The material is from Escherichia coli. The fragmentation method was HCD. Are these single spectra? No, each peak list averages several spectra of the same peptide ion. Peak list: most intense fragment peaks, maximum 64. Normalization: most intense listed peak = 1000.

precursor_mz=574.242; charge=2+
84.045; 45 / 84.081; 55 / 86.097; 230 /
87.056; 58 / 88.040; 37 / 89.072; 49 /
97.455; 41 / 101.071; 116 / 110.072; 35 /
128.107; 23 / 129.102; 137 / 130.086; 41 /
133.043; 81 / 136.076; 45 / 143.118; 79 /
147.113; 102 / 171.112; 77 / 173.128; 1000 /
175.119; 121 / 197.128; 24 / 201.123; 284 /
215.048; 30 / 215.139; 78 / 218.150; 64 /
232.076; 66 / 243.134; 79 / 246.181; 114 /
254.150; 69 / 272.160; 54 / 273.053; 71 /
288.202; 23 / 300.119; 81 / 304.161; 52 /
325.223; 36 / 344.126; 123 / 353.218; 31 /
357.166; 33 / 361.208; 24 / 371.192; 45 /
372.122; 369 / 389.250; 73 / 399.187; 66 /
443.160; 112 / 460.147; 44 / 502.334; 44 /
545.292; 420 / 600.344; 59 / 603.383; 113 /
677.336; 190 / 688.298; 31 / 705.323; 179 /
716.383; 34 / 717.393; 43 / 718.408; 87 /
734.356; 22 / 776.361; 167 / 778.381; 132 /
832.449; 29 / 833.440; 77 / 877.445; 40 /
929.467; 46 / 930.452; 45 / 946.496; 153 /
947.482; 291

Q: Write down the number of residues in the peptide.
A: Length: 10 residues.

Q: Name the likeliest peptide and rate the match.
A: C(pyrocam)EVAC(cam)PSDVK
Estimated probability: 0.99
Other candidates: -

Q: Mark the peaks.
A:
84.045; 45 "imm E-H2O" / 84.081; 55 "imm K-NH3" / 86.097; 230 "?" /
87.056; 58 "?" / 88.040; 37 "imm D" / 89.072; 49 "?" /
97.455; 41 "?" / 101.071; 116 "?" / 110.072; 35 "?" /
128.107; 23 "?" / 129.102; 137 "y1-H2O+" / 130.086; 41 "y1-NH3+" /
133.043; 81 "imm C(cam)" / 136.076; 45 "?" / 143.118; 79 "?" /
147.113; 102 "y1+" / 171.112; 77 "?" / 173.128; 1000 "?" /
175.119; 121 "?" / 197.128; 24 "?" / 201.123; 284 "?" /
215.048; 30 "?" / 215.139; 78 "?" / 218.150; 64 "?" /
232.076; 66 "?" / 243.134; 79 "?" / 246.181; 114 "y2+" /
254.150; 69 "?" / 272.160; 54 "?" / 273.053; 71 "b2+" /
288.202; 23 "?" / 300.119; 81 "internal PSD" / 304.161; 52 "?" /
325.223; 36 "?" / 344.126; 123 "a3+" / 353.218; 31 "?" /
357.166; 33 "?" / 361.208; 24 "y3+" / 371.192; 45 "?" /
372.122; 369 "b3+" / 389.250; 73 "?" / 399.187; 66 "internal PSDV" /
443.160; 112 "b4+" / 460.147; 44 "internal C(cam)PSD" / 502.334; 44 "?" /
545.292; 420 "y5+" / 600.344; 59 "?" / 603.383; 113 "?" /
677.336; 190 "?" / 688.298; 31 "y6-NH3+" / 705.323; 179 "y6+" /
716.383; 34 "?" / 717.393; 43 "?" / 718.408; 87 "?" /
734.356; 22 "?" / 776.361; 167 "y7+" / 778.381; 132 "?" /
832.449; 29 "?" / 833.440; 77 "?" / 877.445; 40 "?" /
929.467; 46 "?" / 930.452; 45 "?" / 946.496; 153 "?" /
947.482; 291 "?"

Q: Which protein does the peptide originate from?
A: Anaerobic glycerol-3-phosphate dehydrogenase subunit C (glpC, P0A996), residues 62 to 71.

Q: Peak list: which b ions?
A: b2, b3 and b4.

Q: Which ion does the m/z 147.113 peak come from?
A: m/z 147.113 is due to y1+, that is, the last residue (K), charge 1+.

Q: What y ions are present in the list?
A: y1, y2, y3, y5, y6 and y7.